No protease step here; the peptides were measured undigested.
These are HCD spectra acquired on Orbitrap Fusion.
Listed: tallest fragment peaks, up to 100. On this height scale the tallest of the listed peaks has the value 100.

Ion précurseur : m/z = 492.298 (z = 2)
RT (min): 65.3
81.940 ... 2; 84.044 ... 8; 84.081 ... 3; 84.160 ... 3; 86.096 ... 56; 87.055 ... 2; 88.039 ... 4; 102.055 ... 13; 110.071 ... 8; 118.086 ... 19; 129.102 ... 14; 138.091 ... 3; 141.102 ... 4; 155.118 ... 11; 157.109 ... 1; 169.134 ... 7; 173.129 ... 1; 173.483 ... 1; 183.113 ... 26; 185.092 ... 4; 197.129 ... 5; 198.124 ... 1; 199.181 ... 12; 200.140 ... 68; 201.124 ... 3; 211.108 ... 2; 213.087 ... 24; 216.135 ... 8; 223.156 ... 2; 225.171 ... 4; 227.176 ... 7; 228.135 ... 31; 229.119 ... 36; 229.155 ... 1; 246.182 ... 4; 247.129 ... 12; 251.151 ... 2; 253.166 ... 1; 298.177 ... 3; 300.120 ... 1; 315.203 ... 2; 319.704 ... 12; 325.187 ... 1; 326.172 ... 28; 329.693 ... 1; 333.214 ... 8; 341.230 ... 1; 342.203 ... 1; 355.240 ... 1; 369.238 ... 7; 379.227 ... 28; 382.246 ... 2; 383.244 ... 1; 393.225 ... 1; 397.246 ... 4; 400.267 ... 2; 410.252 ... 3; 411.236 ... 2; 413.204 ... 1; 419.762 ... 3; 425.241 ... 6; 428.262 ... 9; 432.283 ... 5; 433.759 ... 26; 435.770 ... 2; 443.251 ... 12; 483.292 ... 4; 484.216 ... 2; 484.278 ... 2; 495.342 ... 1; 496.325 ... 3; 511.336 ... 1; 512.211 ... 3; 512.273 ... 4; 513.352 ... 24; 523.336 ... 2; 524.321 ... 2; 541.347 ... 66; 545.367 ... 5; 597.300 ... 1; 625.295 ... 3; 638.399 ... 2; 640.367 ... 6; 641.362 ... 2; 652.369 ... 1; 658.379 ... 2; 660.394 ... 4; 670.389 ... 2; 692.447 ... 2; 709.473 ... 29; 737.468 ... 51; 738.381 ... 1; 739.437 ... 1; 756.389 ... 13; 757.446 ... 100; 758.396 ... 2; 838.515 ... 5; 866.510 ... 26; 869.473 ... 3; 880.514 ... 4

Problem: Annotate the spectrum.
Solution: y(1) +V 118.086, y(2) +E 247.129, y(4) +PV 443.251, b(3) +RIA 341.230, b(4) +S 428.262, b(5) +L 541.347, b(6) +P 638.399, b(6)^2 319.704, b(7) +V 737.468, b(7)^2 369.238, b(8) +E 866.510, b(8)^2 433.759, y(2)-H2O 229.119, y(4)-H2O 425.241, b(2)-NH3 253.166, b(4)-H2O 410.252, b(4)-NH3 411.236, b(5)-H2O 523.336, b(5)-NH3 524.321, a(4) 400.267, a(5) 513.352, a(7) 709.473, a(8) 838.515, precursor-H2O^2 483.292, int(SLP) 298.177, int(PVE) 326.172, int(SLPV) 397.246, imm. E-H2O 84.044, imm. L/I 86.096, imm. E 102.055

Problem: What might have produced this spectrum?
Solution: RIASLPVEV
P(correct): 99%
Could also be: n/a
Likely co-fragmented peptide: NLPDIVSKV [z=2] - b(2) 228.135, y(2) 246.182, b(3) 325.187, y(3) 333.214, y(4) 432.283, y(5) 545.367, b(6) 652.369, y(6) 660.394, y(7) 757.446